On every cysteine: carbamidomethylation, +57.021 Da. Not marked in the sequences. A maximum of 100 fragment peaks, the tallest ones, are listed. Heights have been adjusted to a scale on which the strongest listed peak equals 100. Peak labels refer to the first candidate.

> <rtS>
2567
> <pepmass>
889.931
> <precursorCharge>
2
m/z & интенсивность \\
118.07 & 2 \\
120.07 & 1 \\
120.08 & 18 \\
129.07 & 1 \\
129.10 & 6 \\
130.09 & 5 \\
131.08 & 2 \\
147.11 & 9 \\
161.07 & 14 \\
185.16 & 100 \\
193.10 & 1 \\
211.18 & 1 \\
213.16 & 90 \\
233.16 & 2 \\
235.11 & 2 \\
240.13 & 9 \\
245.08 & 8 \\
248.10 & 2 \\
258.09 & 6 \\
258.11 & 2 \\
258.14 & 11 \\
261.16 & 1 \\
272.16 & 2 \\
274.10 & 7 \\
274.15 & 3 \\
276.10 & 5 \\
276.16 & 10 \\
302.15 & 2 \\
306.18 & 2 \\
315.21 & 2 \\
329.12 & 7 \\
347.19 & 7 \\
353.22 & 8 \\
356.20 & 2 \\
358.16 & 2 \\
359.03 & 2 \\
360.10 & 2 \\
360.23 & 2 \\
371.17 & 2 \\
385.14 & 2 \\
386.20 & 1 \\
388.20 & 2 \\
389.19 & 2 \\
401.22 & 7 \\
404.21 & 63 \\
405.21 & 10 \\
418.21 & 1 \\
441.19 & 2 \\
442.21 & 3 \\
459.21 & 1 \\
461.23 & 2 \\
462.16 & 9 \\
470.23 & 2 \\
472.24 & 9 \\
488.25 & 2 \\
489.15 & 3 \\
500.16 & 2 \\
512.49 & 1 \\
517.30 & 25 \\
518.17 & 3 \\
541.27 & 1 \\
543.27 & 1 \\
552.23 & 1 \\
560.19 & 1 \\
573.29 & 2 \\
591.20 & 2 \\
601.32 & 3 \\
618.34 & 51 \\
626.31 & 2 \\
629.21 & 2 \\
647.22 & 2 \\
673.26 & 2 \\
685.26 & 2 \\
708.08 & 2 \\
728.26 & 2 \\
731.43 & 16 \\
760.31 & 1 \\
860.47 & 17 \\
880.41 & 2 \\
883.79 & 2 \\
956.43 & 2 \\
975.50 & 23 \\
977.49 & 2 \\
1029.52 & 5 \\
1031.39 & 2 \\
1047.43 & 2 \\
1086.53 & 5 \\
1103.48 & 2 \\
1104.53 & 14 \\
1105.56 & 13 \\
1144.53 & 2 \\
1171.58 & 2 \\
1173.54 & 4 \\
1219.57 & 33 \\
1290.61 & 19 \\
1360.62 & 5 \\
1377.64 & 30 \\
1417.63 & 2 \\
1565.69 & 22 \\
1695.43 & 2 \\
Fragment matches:
- 147.11: y1
- 276.16: y2
- 347.19: y3
- 404.21: y4
- 517.30: y5
- 618.34: y6
- 731.43: y7
- 860.47: y8
- 975.50: y9
- 488.25: y9^2
- 1104.53: y10
- 1219.57: y11
- 1290.61: y12
- 1377.64: y13
- 129.10: y1-H2O
- 130.09: y1-NH3
- 258.14: y2-H2O
- 386.20: y4-H2O
- 601.32: y6-NH3
- 1086.53: y10-H2O
- 129.07: internal GA
- 233.16: internal LF-CO
- 235.11: internal FS
- 245.08: internal DE
- 261.16: internal LF
- 272.16: internal TIG
- 274.10: internal SAD
- 358.16: internal DEI
- 360.10: internal DED
- 459.21: internal DEIT
- 489.15: internal DEDE
- 120.08: F immonium
Best hit: [+42.0106]-VLFSADEDEITIGAEK, 0.90
Modified residues: acetylation on the N-terminus | Calculated monoisotopic mass: 1777.8622 Da | Explained intensity: 49% | Bond coverage: 13 of 15 | Protein match: Zeta-sarcoglycan (SGCZ, Q96LD1) | Measured neutral mass: 1777.847 Da | Residues whose order the peaks leave open: V1-F3

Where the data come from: Taxon: Homo sapiens. Proteins were cut into peptides with trypsin. Frag. method: HCD.